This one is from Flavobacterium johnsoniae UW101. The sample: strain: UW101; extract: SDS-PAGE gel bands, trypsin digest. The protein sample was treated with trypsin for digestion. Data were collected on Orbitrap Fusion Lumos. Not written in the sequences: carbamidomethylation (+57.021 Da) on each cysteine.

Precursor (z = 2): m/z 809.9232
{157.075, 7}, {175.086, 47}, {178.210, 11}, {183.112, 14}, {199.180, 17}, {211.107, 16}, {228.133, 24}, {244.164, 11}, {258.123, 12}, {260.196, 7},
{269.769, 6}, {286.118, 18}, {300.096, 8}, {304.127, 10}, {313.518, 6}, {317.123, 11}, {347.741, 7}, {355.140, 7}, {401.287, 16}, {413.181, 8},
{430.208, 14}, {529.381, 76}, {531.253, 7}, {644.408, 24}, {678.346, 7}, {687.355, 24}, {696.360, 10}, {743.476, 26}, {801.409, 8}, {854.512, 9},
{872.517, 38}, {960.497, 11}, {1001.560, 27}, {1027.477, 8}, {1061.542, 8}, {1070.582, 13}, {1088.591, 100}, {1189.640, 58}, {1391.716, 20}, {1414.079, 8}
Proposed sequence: LNW(ox)TSEEVDLRLK
Chance of being right: 0.90
Mass error: -2.7 ppm
Explained intensity: 72%
Bond coverage: 9 of 12
Protein: Glutamate dehydrogenase (Fjoh_0708, A5FM33)
Position in protein: 390-402
Observed mass: 1617.832 Da
Residues whose order the peaks leave open: L1-N2, L10-R11, L12-K13
Fragment ions:
mz,ion
211.107,b2-NH3
228.133,b2
260.196,y2
286.118,int(W(ox)T-H2O)
304.127,int(W(ox)T)
317.123,int(NW(ox))
413.181,b3-NH3
430.208,b3
529.381,y4
531.253,b4
644.408,y5
687.355,y11-H2O²⁺
696.360,y11²⁺
743.476,y6
801.409,parent-NH3²⁺
854.512,y7-H2O
872.517,y7
1001.560,y8
1070.582,y9-H2O
1088.591,y9
1189.640,y10
1391.716,y11